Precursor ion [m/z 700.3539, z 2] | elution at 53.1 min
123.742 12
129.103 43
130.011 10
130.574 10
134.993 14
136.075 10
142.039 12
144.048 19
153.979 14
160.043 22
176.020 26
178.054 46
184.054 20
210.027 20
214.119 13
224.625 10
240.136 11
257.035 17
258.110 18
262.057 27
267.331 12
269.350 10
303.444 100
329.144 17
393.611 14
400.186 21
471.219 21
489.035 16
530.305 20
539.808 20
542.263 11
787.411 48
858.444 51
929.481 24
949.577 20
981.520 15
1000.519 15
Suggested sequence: AAADAAAAAADAAAAAR (prob. 0.90)
PTMs: none
Molecular formula: C56H94N20O22
Monoisotopic mass: 1398.6852 Da
Mass error: +5.8 ppm
Matched intensity: 32%
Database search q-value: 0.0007
Taxon: Drosophila virilis
Measured neutral mass: 1398.693 Da
Assigned peaks: 858.444 = y10, 787.411 = y9, 929.481 = y11, 400.186 = b5, 471.219 = b6, 530.305 = y6, 258.110 = int. AAD, 329.144 = b4, 1000.519 = y12, 214.119 = b3, 542.263 = b7

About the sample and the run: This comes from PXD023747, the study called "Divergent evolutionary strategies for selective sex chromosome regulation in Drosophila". The sample analysed here came from Drosophila virilis. The study asks how the dosage compensation complex selects X-chromosome binding sites in Drosophila virilis compared with D. melanogaster. FLAG-tagged virilis MSL2 was affinity-purified and its interacting proteins identified by label-free mass spectrometry against FLAG-only control pull-downs, with 4 biological replicates each. Sample conditions: treatment: FLAG pull-down of MSL2vir-FLAG; extract: anti-FLAG affinity purification, on-bead tryptic digest. The protease here was trypsin. The instrument was Q Exactive HF, and the fragmentation method was HCD.